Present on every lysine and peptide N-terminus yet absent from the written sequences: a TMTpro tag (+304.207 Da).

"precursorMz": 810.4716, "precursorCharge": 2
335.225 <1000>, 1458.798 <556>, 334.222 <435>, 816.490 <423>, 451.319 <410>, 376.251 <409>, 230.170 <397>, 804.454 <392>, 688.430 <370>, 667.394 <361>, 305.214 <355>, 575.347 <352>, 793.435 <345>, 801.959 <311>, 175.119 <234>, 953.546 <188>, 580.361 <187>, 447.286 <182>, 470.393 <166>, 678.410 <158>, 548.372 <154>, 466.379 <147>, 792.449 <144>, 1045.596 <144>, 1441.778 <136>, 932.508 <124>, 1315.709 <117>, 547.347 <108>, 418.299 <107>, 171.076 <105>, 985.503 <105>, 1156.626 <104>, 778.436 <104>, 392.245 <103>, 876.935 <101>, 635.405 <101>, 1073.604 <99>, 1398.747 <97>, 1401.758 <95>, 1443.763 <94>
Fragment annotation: 451.319 y1; 580.361 y2; 667.394 y3; 804.454 y4; 932.508 y5; 1045.596 y6; 376.251 b1; 447.286 b2; 575.347 b3; 688.430 b4; 816.490 b5; 953.546 b6; 1156.626 y7-NH3; 547.347 a3; 801.959 prec-NH3++; 305.214 intact tag
Candidate: AAQLQHSEK
Certainty: 99%
Lower-ranked matches: n/a
Calculated mass: 1618.9288 Da | Precursor mass error: -0.1 ppm | Organism: Mus musculus | Neutral mass: 1618.929 Da

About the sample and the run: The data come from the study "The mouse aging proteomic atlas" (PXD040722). Sample: Mus musculus. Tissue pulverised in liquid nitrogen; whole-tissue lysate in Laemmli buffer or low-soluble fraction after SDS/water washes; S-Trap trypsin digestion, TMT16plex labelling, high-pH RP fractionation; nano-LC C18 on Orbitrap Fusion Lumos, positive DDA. Sample details: strain: C57BL/6J; genotype: wild type; mixed in run: ages 6, 15, 24 and 30 months. The protein sample was treated with trypsin for digestion. Mass spectrometer used: Orbitrap Fusion Lumos.